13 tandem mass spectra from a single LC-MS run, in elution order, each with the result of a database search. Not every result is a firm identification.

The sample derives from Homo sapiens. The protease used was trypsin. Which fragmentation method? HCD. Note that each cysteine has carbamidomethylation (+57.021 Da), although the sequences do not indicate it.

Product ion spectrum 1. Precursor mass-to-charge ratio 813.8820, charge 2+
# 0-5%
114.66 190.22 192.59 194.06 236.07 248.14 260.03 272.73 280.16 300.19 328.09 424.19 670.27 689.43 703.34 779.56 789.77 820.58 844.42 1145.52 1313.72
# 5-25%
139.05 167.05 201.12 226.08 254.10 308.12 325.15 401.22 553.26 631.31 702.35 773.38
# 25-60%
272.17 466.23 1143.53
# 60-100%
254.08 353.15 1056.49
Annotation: [(272.17, "y2"), (401.22, "y3"), (631.31, "y5"), (702.35, "y6"), (773.38, "y7"), (844.42, "y8"), (1056.49, "y10"), (1143.53, "y11"), (254.08, "b2-H2O"), (353.15, "b3-H2O"), (466.23, "b4-H2O"), (553.26, "b5-H2O"), (201.12, "internal-IS")]
Assignment: [Acetyl]-DNVISPDAAATEEPR (confidence 99%)
Formula: C67H107N19O28
Bond coverage: 8 of 14
Observed mass: 1625.749 Da

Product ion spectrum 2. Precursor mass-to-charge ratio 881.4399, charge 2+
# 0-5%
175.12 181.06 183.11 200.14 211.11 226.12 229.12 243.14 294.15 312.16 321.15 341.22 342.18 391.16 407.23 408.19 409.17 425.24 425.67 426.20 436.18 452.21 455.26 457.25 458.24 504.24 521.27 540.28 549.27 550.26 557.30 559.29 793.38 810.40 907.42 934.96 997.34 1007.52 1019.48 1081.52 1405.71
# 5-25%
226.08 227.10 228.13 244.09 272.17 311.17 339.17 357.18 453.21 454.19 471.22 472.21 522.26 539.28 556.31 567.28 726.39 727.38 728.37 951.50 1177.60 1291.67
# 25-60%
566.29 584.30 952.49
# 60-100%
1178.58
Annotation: [(175.12, "y1"), (272.17, "y2"), (458.24, "y4"), (559.29, "y5"), (727.38, "y7"), (952.49, "y9"), (1081.52, "y10"), (1178.58, "y11"), (1291.67, "y12"), (1405.71, "y13"), (244.09, "b2"), (357.18, "b3"), (471.22, "b4"), (584.30, "b5"), (810.40, "b7"), (226.08, "b2-H2O"), (339.17, "b3-H2O"), (453.21, "b4-H2O"), (454.19, "b4-NH3"), (566.29, "b5-H2O"), (567.28, "b5-NH3"), (793.38, "b7-NH3"), (556.31, "a5"), (200.14, "internal-NL-CO"), (226.12, "internal-PQ"), (227.10, "internal-PE"), (228.13, "internal-NL"), (341.22, "internal-LNL"), (342.18, "internal-NLN"), (452.21, "internal-PEPQ"), (455.26, "internal-NLNL"), (549.27, "internal-PEPQP")]
Assignment: ENLNLPEPQPATGQ[Deamidated]PR (confidence 90%) or ENLNLPEPQ[Deamidated]PATGQPR (confidence 10%)
Formula: C75H120N22O27
Bond coverage: 11 of 15
Observed mass: 1760.865 Da

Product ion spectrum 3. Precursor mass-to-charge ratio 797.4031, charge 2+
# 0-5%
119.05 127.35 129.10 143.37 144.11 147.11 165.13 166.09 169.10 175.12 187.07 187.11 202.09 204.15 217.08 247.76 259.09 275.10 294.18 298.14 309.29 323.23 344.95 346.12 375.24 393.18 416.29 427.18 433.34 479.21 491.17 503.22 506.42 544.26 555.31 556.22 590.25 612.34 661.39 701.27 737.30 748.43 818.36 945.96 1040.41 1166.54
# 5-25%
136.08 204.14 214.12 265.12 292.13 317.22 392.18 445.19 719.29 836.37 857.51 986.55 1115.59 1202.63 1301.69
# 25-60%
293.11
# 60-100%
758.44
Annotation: [(147.11, "y1"), (204.14, "y2"), (317.22, "y3"), (416.29, "y4"), (661.39, "y7"), (758.44, "y8"), (857.51, "y9"), (986.55, "y10"), (1115.59, "y11"), (1202.63, "y12"), (1301.69, "y13"), (293.11, "b2"), (392.18, "b3"), (479.21, "b4"), (737.30, "b6"), (836.37, "b7"), (129.10, "y1-H2O"), (187.11, "y2-NH3"), (275.10, "b2-H2O"), (590.25, "b5-H2O"), (719.29, "b6-H2O"), (818.36, "b7-H2O"), (265.12, "a2"), (217.08, "internal-SE"), (259.09, "internal-EE"), (346.12, "internal-SEE"), (445.19, "internal-Q[Deamidated]VSE"), (555.31, "internal-PSGTVI"), (136.08, "immonium Y")]
Assignment: YQ[Deamidated]VSEEVPSGTVIGK (confidence 99%)
Formula: C70H112N16O26
Bond coverage: 11 of 14
Observed mass: 1592.792 Da

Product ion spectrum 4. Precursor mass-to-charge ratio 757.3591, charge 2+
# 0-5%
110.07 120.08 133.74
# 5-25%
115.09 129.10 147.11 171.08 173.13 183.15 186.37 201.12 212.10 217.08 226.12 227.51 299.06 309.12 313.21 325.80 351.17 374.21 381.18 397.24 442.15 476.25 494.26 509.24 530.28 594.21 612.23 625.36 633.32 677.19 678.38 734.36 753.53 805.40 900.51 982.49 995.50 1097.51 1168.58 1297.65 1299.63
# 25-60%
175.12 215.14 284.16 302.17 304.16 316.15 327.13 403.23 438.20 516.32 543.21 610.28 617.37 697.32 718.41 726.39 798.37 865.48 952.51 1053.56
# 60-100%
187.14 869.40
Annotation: [(175.12, "y1"), (304.16, "y2"), (403.23, "y3"), (516.32, "y4"), (617.37, "y5"), (718.41, "y6"), (865.48, "y7"), (952.51, "y8"), (1053.56, "y9"), (1168.58, "y10"), (217.08, "b2"), (327.13, "b3-H2O"), (442.15, "b4-H2O"), (543.21, "b5-H2O"), (120.08, "immonium F")]
Assignment: ESQDTSFTTLVER selected as M+1 (confidence 90%)
Formula: C63H101N17O26
Bond coverage: 11 of 12
Observed mass: 1512.704 Da (M+1 peak)

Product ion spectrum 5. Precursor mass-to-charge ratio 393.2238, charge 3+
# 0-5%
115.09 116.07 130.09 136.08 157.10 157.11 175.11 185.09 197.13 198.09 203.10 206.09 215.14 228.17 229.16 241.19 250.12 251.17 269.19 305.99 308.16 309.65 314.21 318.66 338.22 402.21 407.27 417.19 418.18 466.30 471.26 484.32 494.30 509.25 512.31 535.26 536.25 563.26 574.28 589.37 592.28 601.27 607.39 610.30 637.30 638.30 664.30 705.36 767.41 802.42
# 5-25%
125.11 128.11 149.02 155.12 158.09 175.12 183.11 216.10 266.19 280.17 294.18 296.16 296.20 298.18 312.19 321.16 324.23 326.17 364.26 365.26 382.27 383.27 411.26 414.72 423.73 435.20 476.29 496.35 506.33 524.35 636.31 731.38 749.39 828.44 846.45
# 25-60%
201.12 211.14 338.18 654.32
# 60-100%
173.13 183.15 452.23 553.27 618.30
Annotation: [(175.12, "y1"), (338.18, "y2"), (452.23, "y3"), (553.27, "y4"), (654.32, "y5"), (767.41, "y6"), (201.12, "b2"), (314.21, "b3"), (411.26, "b4"), (524.35, "b5"), (157.11, "y1-H2O"), (158.09, "y1-NH3"), (321.16, "y2-NH3"), (435.20, "y3-NH3"), (535.26, "y4-H2O"), (536.25, "y4-NH3"), (636.31, "y5-H2O"), (318.66, "y5-H2O^2"), (749.39, "y6-H2O"), (846.45, "y7-H2O"), (423.73, "y7-H2O^2"), (183.11, "b2-H2O"), (296.20, "b3-H2O"), (506.33, "b5-H2O"), (173.13, "a2"), (383.27, "a4"), (496.35, "a5"), (175.11, "internal-TT-CO"), (183.15, "internal-LP-CO"), (185.09, "internal-TT-H2O"), (197.13, "internal-LT-H2O"), (198.09, "internal-TN-H2O"), (203.10, "internal-TT"), (211.14, "internal-LP"), (215.14, "internal-LT"), (216.10, "internal-TN"), (280.17, "internal-SLP-H2O"), (294.18, "internal-PLT-H2O"), (298.18, "internal-SLP"), (312.19, "internal-PLT"), (324.23, "internal-LPL"), (136.08, "immonium Y")]
Assignment: LSLPLTTNYR (confidence 99%)
Formula: C53H88N14O16
Bond coverage: 8 of 9
Observed mass: 1176.650 Da

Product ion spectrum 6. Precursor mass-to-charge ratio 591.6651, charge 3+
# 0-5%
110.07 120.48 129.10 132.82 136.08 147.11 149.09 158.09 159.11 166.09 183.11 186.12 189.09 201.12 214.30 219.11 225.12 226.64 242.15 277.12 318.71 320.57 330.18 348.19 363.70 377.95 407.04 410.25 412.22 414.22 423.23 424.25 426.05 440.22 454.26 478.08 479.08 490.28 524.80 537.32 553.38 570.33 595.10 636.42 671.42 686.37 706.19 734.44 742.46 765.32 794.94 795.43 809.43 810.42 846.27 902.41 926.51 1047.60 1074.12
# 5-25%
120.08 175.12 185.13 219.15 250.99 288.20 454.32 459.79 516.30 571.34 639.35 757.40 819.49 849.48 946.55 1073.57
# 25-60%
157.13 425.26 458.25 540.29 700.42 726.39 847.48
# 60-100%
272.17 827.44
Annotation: [(175.12, "y1"), (288.20, "y2"), (425.26, "y3"), (540.29, "y4"), (639.35, "y5"), (726.39, "y6"), (363.70, "y6^2"), (827.44, "y7"), (414.22, "y7^2"), (926.51, "y8"), (1073.57, "y9"), (794.94, "y13^2"), (185.13, "b2"), (454.32, "b4"), (553.38, "b5"), (700.42, "b6"), (847.48, "b7"), (424.25, "b7^2"), (946.55, "b8"), (1047.60, "b9"), (158.09, "y1-NH3"), (809.43, "y7-H2O"), (219.15, "b4-NH3^2"), (636.42, "b6-CH4SO"), (157.13, "a2"), (819.49, "a7"), (570.33, "precursor-CH4SO^3"), (183.11, "internal-VT-H2O"), (189.09, "internal-TS"), (201.12, "internal-VT"), (516.30, "internal-LRVM[Oxidation]"), (110.07, "immonium H"), (120.08, "immonium F"), (795.43, "y13^2 13C")]
Assignment: ALLRVM[Oxidation]FVTSVDHLR (confidence 99%)
Formula: C79H133N23O21S
Bond coverage: 12 of 14
Observed mass: 1771.973 Da

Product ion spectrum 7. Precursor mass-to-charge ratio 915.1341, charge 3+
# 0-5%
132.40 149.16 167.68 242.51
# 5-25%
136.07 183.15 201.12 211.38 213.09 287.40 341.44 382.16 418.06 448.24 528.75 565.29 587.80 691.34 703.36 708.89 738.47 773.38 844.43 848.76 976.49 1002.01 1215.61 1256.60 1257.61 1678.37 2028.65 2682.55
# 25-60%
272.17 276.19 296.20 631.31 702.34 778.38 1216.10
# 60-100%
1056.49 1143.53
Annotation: [(272.17, "y2"), (631.31, "y5"), (702.34, "y6"), (773.38, "y7"), (844.43, "y8"), (1056.49, "y10"), (528.75, "y10^2"), (1143.53, "y11"), (1256.60, "y12"), (1215.61, "y22^2"), (201.12, "b2"), (296.20, "b3-H2O"), (213.09, "internal-PD"), (136.07, "immonium Y")]
Assignment: LSLPLTTNYRDNVISPDAAATEEPR (confidence 90%)
Formula: C118H191N33O42
Bond coverage: 10 of 24
Observed mass: 2742.380 Da

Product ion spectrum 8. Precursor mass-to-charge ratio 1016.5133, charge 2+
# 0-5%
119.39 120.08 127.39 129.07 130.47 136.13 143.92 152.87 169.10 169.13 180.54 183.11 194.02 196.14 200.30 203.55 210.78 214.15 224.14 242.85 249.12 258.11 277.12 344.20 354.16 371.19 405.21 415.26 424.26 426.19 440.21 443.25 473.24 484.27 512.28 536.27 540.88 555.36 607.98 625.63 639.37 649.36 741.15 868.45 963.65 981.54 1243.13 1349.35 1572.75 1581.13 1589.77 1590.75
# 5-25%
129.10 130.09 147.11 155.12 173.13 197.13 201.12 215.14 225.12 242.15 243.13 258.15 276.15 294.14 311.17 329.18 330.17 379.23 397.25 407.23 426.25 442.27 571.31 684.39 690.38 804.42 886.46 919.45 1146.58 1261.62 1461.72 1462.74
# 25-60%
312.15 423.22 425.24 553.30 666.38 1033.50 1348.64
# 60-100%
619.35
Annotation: [(147.11, "y1"), (276.15, "y2"), (423.22, "y3"), (619.35, "y5"), (690.38, "y6"), (804.42, "y7"), (919.45, "y8"), (1033.50, "y9"), (1146.58, "y10"), (1261.62, "y11"), (1348.64, "y12"), (1461.72, "y13"), (1590.75, "y14"), (242.15, "b2"), (329.18, "b3"), (442.27, "b4"), (571.31, "b5"), (684.39, "b6"), (886.46, "b8"), (129.10, "y1-H2O"), (130.09, "y1-NH3"), (258.15, "y2-H2O"), (405.21, "y3-H2O"), (1572.75, "y14-H2O"), (224.14, "b2-H2O"), (225.12, "b2-NH3"), (311.17, "b3-H2O"), (312.15, "b3-NH3"), (424.26, "b4-H2O"), (425.24, "b4-NH3"), (553.30, "b5-H2O"), (666.38, "b6-H2O"), (214.15, "a2"), (169.10, "internal-AP"), (169.13, "internal-PV-CO"), (173.13, "internal-LS-CO"), (183.11, "internal-LS-H2O"), (197.13, "internal-PV"), (201.12, "internal-LS"), (215.14, "internal-IQ[Deamidated]-CO"), (243.13, "internal-IQ[Deamidated]"), (249.12, "internal-FE-CO"), (277.12, "internal-FE"), (330.17, "internal-SIQ[Deamidated]"), (344.20, "internal-PVF"), (443.25, "internal-LSIQ[Deamidated]"), (120.08, "immonium F")]
Assignment: QLSIQ[Deamidated]ISDINDNAPVFEK (confidence 70%) or Q[Deamidated]LSIQISDINDNAPVFEK (confidence 30%)
Observed mass: 2031.012 Da

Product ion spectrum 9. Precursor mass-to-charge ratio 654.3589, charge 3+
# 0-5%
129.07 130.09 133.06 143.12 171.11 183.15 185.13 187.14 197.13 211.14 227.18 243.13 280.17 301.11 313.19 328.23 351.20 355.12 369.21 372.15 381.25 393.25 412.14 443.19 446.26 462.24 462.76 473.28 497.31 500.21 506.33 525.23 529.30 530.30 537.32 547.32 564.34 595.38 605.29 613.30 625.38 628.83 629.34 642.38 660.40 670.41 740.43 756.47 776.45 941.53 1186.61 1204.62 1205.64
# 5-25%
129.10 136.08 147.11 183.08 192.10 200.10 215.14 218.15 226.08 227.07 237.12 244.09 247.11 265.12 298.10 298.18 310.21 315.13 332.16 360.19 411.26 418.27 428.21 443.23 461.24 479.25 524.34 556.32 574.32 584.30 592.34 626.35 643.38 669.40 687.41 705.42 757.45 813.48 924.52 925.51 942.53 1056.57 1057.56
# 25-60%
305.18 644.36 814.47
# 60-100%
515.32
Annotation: [(147.11, "y1"), (218.15, "y2"), (305.18, "y3"), (418.27, "y4"), (515.32, "y5"), (644.36, "y6"), (757.45, "y7"), (814.47, "y8"), (942.53, "y9"), (1057.56, "y10"), (628.83, "y12^2"), (265.12, "b2"), (479.25, "b4"), (592.34, "b5"), (705.42, "b6"), (776.45, "b7"), (1204.62, "b11"), (129.10, "y1-H2O"), (130.09, "y1-NH3"), (497.31, "y5-H2O"), (626.35, "y6-H2O"), (924.52, "y9-H2O"), (925.51, "y9-NH3"), (462.76, "y9-H2O^2"), (584.30, "y11-H2O^2"), (247.11, "b2-H2O"), (360.19, "b3-H2O"), (461.24, "b4-H2O"), (574.32, "b5-H2O"), (687.41, "b6-H2O"), (1186.61, "b11-H2O"), (237.12, "a2"), (564.34, "a5"), (143.12, "internal-GL-CO"), (171.11, "internal-GL"), (183.15, "internal-PL-CO"), (185.13, "internal-LA"), (187.14, "internal-TL-CO"), (197.13, "internal-TL-H2O"), (200.10, "internal-AQ"), (211.14, "internal-PL"), (215.14, "internal-TL"), (227.18, "internal-LL"), (243.13, "internal-LQ[Deamidated]"), (244.09, "internal-QD"), (280.17, "internal-PLS-H2O"), (298.18, "internal-PLS"), (301.11, "internal-DQG"), (310.21, "internal-LTL-H2O"), (313.19, "internal-LAQ"), (315.13, "internal-AQD"), (328.23, "internal-LTL"), (369.21, "internal-PLSA"), (372.15, "internal-QDQ"), (428.21, "internal-LAQD"), (443.19, "internal-AQDQ"), (136.08, "immonium Y")]
Assignment: YTLTLLAQDQGLQ[Deamidated]PLSAK (confidence 45%) or YTLTLLAQDQ[Deamidated]GLQPLSAK (confidence 35%) or YTLTLLAQ[Deamidated]DQGLQPLSAK (confidence 5%) or YTLTLLAQDQGLQPLSAK selected as M+1 (confidence 5%)
Observed mass: 1960.055 Da

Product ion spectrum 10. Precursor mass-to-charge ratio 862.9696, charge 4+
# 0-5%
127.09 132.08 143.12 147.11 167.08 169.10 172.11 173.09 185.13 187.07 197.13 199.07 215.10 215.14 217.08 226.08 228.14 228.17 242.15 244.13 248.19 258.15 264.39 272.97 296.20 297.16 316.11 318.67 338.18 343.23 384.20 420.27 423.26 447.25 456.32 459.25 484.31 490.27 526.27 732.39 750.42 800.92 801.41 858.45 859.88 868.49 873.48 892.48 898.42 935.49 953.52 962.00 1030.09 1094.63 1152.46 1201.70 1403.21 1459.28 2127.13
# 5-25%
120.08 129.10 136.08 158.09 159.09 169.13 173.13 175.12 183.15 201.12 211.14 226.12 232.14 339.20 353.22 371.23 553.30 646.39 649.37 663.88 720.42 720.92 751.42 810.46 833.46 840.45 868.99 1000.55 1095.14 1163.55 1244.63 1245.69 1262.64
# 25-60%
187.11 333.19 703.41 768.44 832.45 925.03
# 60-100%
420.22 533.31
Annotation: [(175.12, "y1"), (232.14, "y2"), (333.19, "y3"), (420.22, "y4"), (533.31, "y5"), (646.39, "y6"), (703.41, "y7"), (832.45, "y8"), (1163.55, "y11"), (800.92, "y15^2"), (663.88, "b12^2"), (720.42, "b13^2"), (868.49, "b16^2"), (925.03, "b17^2"), (649.37, "b18^3"), (1030.09, "b19^2"), (158.09, "y1-NH3"), (258.15, "y5-H2O^2"), (423.26, "b3-H2O"), (840.45, "b8-H2O"), (173.13, "internal-LS-CO"), (183.15, "internal-LP-CO"), (185.13, "internal-AL"), (187.07, "internal-EG"), (187.11, "internal-VD-CO"), (199.07, "internal-SE-H2O"), (201.12, "internal-LS"), (211.14, "internal-LP"), (215.10, "internal-VD"), (217.08, "internal-SE"), (226.12, "internal-PQ"), (228.14, "internal-QV"), (242.15, "internal-LQ"), (297.16, "internal-PQA"), (316.11, "internal-EEG"), (339.20, "internal-QLP"), (371.23, "internal-GLLS"), (553.30, "internal-PIQVD"), (120.08, "immonium F"), (720.92, "b13^2 13C")]
Assignment: RRQAGAAFQVLQLPQALPIQVDSEEGLLSTGR (confidence 99%)
Formula: C150H250N46O47
Bond coverage: 15 of 31
Observed mass: 3447.849 Da

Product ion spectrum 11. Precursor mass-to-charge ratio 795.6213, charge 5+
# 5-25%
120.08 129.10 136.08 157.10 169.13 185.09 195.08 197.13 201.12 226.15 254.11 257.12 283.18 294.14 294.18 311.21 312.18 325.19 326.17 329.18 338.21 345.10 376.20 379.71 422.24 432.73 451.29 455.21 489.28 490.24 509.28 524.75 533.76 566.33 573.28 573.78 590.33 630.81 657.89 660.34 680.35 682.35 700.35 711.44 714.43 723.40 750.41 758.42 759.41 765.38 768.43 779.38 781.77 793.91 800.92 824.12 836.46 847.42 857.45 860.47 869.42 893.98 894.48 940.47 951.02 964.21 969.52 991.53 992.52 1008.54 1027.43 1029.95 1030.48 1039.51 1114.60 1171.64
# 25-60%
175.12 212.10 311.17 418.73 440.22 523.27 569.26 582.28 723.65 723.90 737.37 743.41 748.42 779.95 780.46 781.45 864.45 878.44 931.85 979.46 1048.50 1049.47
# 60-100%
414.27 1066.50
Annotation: [(175.12, "y1"), (312.18, "y2"), (523.27, "y4"), (748.42, "y6"), (737.37, "y12^2"), (793.91, "y13^2"), (893.98, "y15^2"), (1114.60, "y19^2"), (743.41, "y19^3"), (931.85, "y24^3"), (964.21, "y25^3"), (212.10, "b2"), (311.17, "b3"), (440.22, "b4"), (569.26, "b5"), (682.35, "b6"), (660.34, "y11-NH3^2"), (195.08, "b2-NH3"), (294.14, "b3-NH3"), (765.38, "b7-H2O"), (864.45, "b8-H2O"), (979.46, "b9-H2O"), (1066.50, "b10-H2O"), (283.18, "a3"), (294.18, "internal-PPV"), (325.19, "internal-PVQ"), (326.17, "internal-PVE"), (329.18, "internal-QIS"), (422.24, "internal-PPVQ"), (455.21, "internal-PVEE"), (566.33, "internal-PVQQI"), (120.08, "immonium F"), (894.48, "y15^2 13C")]
Assignment: NPVEELTVDSPPVQQISQLLSLLHQGQFQPKPNHR (confidence 90%)
Formula: C176H281N51O54
Bond coverage: 15 of 34
Observed mass: 3973.070 Da

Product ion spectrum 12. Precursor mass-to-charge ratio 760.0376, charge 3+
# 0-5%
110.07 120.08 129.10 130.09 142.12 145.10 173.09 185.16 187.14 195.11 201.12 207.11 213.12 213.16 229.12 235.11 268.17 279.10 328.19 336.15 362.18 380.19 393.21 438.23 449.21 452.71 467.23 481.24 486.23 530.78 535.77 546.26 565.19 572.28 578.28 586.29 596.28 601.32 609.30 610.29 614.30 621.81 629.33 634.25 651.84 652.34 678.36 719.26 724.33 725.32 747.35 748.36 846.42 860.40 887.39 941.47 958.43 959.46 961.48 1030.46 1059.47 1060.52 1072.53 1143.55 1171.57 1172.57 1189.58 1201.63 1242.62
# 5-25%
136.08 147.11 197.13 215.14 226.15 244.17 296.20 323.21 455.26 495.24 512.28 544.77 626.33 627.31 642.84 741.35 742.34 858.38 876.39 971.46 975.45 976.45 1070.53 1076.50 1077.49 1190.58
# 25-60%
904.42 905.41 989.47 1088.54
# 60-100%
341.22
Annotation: [(147.11, "y1"), (244.17, "y2"), (341.22, "y3"), (455.26, "y4"), (512.28, "y5"), (627.31, "y6"), (742.34, "y7"), (905.41, "y8"), (976.45, "y9"), (1077.49, "y10"), (380.19, "b3"), (467.23, "b4"), (614.30, "b5"), (876.39, "b7"), (989.47, "b8"), (495.24, "b8^2"), (1088.54, "b9"), (544.77, "b9^2"), (1201.63, "b10"), (601.32, "b10^2"), (651.84, "b11^2"), (129.10, "y1-H2O"), (130.09, "y1-NH3"), (226.15, "y2-H2O"), (323.21, "y3-H2O"), (438.23, "y4-NH3"), (724.33, "y7-H2O"), (725.32, "y7-NH3"), (887.39, "y8-H2O"), (958.43, "y9-H2O"), (1059.47, "y10-H2O"), (1172.57, "y11-H2O"), (362.18, "b3-H2O"), (449.21, "b4-H2O"), (596.28, "b5-H2O"), (858.38, "b7-H2O"), (971.46, "b8-H2O"), (486.23, "b8-H2O^2"), (1070.53, "b9-H2O"), (535.77, "b9-H2O^2"), (642.84, "b11-H2O^2"), (678.36, "b12-H2O^2"), (215.14, "a2"), (586.29, "a5"), (961.48, "a8"), (145.10, "internal-TA-CO"), (173.09, "internal-TA"), (185.16, "internal-LV-CO"), (195.11, "internal-PP"), (201.12, "internal-DL-CO"), (207.11, "internal-SF-CO"), (213.16, "internal-LV"), (229.12, "internal-DL"), (235.11, "internal-SF"), (279.10, "internal-YD"), (328.19, "internal-DLV"), (336.15, "internal-TAY"), (110.07, "immonium H"), (120.08, "immonium F"), (136.08, "immonium Y"), (652.34, "b11^2 13C")]
Assignment: EIHSFFDLVLTAYDN[Deamidated]GNPPK (confidence 80%) or EIHSFFDLVLTAYDNGNPPK selected as M+1 (confidence 20%)
Observed mass: 2277.091 Da

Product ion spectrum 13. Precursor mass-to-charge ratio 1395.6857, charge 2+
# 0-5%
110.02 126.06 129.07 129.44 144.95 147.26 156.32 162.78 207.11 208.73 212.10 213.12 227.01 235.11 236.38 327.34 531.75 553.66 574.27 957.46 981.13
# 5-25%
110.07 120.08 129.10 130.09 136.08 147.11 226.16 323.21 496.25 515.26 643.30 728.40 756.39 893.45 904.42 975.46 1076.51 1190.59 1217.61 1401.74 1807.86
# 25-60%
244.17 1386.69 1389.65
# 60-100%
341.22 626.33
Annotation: [(147.11, "y1"), (244.17, "y2"), (341.22, "y3"), (626.33, "y6"), (904.42, "y8"), (975.46, "y9"), (1076.51, "y10"), (1401.74, "y13"), (643.30, "b5"), (756.39, "b6"), (893.45, "b7"), (1389.65, "b11"), (129.10, "y1-H2O"), (130.09, "y1-NH3"), (226.16, "y2-H2O"), (323.21, "y3-H2O"), (496.25, "b4-H2O"), (728.40, "a6"), (1386.69, "precursor-H2O^2"), (207.11, "internal-SF-CO"), (212.10, "internal-NP"), (235.11, "internal-SF"), (110.07, "immonium H"), (120.08, "immonium F"), (136.08, "immonium Y")]
Assignment: ELDREIHSFFDLVLTAYDNGNPPK (confidence 90%)
Formula: C126H188N32O40
Bond coverage: 11 of 23
Observed mass: 2789.357 Da